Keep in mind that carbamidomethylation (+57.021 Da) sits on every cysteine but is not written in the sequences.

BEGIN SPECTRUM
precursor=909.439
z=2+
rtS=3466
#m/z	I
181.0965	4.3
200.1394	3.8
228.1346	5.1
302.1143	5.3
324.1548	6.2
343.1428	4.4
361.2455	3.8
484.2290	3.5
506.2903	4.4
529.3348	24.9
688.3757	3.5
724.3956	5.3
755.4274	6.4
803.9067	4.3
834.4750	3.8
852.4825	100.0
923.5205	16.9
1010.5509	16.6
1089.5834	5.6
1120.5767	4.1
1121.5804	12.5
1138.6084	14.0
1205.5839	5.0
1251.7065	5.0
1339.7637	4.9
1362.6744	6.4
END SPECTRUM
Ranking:
  TSMCSIQSAPPEPATLK - confident
PTMs: only the fixed ones; Elemental formula: C76H128N20O27S2; Intensity explained: 77%; Bond coverage: 8 of 16; Taxon: Homo sapiens
Fragment ions: 302.1143 -> b3-18, 324.1548 -> internal PPE, 361.2455 -> y3, 529.3348 -> y5, 755.4274 -> y7, 834.4750 -> y8-18, 852.4825 -> y8, 923.5205 -> y9, 1010.5509 -> y10, 1121.5804 -> y11-17, 1138.6084 -> y11, 1251.7065 -> y12

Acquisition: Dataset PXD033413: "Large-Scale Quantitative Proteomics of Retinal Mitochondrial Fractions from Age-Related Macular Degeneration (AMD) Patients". Taxon: Homo sapiens. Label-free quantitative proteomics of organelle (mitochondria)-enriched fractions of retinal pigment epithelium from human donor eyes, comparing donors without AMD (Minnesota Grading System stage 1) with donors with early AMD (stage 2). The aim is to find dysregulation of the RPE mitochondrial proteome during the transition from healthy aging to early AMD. The sample: material: retinal pigment epithelium, organelle-enriched fraction; clinical group: no AMD (Minnesota Grading System stage 1). Digestion of the proteins employed trypsin. Data were collected on Orbitrap Fusion Lumos.